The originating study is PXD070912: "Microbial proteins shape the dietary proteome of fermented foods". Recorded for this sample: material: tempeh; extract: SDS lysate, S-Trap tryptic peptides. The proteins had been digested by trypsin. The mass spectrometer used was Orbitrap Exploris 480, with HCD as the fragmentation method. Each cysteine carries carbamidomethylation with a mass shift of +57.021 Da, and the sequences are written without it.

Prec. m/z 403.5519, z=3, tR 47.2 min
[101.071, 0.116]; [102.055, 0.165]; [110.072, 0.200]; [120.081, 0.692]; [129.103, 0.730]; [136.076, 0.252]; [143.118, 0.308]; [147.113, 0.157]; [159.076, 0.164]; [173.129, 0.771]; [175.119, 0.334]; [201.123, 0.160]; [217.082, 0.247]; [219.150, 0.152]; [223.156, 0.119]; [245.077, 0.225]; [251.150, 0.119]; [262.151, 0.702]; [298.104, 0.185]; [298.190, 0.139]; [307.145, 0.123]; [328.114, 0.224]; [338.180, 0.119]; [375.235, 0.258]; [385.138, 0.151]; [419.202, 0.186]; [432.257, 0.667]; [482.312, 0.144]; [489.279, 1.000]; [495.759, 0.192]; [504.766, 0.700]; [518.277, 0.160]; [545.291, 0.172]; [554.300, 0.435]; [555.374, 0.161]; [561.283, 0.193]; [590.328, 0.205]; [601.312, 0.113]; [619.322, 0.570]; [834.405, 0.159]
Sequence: TVRFDTGGLSR
Chance of being right: 0.99
Monoisotopic mass: 1207.6309 Da
Precursor error: +2.4 ppm
Intensity explained: 65%
Backbone bonds with an ion: 8 of 10
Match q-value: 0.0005
Cleavage: one end was not made by the enzyme
Residues the ladder does not order: R3-D5
Annotation: y(1) (175.119); y(2) (262.151); y(3) (375.235); y(4) (432.257); y(5) (489.279); y(6) (590.328); y(9)²⁺ (504.766); y(10)²⁺ (554.300); b(2) (201.123); b(5) (619.322); b(8) (834.405); y(9)-H2O²⁺ (495.759); y(10)-H2O²⁺ (545.291); b(5)-H2O (601.312); a(2) (173.129); int. TG (159.076); int. DT (217.082); int. RFD (419.202); Imm-F (120.081)